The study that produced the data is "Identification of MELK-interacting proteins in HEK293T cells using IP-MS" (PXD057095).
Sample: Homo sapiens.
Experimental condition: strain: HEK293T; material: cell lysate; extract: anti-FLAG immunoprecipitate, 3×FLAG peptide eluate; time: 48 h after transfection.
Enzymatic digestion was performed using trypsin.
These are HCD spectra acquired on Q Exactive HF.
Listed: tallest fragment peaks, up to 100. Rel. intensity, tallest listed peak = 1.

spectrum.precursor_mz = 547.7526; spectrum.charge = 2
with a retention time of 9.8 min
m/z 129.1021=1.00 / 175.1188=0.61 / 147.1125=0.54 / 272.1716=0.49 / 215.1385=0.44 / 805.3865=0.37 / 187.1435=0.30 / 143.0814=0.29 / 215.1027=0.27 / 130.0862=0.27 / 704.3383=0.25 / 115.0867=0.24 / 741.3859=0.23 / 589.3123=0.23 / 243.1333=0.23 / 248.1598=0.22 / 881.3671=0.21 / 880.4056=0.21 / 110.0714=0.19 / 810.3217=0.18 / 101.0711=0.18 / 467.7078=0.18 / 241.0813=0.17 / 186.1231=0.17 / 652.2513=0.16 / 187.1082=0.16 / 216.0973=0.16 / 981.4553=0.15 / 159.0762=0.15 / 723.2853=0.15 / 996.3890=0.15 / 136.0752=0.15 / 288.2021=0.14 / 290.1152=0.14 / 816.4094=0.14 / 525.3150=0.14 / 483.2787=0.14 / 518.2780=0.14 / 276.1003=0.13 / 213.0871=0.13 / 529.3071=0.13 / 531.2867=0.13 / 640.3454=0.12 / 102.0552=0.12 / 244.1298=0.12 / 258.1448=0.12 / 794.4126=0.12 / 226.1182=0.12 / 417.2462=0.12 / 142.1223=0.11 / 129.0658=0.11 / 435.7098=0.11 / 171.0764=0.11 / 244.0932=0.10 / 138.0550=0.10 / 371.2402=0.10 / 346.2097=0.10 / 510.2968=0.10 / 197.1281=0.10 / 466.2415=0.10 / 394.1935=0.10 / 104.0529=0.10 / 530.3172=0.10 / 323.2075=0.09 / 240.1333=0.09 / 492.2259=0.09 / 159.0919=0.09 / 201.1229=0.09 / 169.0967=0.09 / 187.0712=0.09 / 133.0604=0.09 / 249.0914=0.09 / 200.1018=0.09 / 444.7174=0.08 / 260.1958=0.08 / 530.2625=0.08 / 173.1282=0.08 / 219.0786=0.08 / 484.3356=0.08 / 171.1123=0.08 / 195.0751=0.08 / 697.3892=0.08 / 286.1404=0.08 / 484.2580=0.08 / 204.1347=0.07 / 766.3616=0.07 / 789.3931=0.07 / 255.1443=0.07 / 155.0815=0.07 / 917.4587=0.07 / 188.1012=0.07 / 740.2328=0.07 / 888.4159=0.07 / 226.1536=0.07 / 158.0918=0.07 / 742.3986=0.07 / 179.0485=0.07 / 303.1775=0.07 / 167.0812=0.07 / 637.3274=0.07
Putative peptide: AAM[Oxidation]TDAM[Oxidation]VPR (near certain)
PTMs: oxidation on M3 and oxidation on M7
Precursor mass error: +0.9 ppm
Explained intensity: 26%
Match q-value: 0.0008
Source protein: Ankycorbin (RAI14, Q9P0K7)
Organism: Homo sapiens
Observed mass: 1093.491 Da
Peak identities: 104.0529 immonium M, 115.0867 a2, 143.0814 b2, 158.0918 y1-NH3, 175.1188 y1, 226.1182 b3-CH4SO, 255.1443 y2-NH3, 272.1716 y2, 290.1152 b3, 371.2402 y3, 394.1935 y7-H2O^2, 467.7078 y8-H2O^2, 518.2780 y4, 525.3150 y5-CH4SO, 589.3123 y5, 640.3454 y6-CH4SO, 704.3383 y6, 741.3859 y7-CH4SO, 805.3865 y7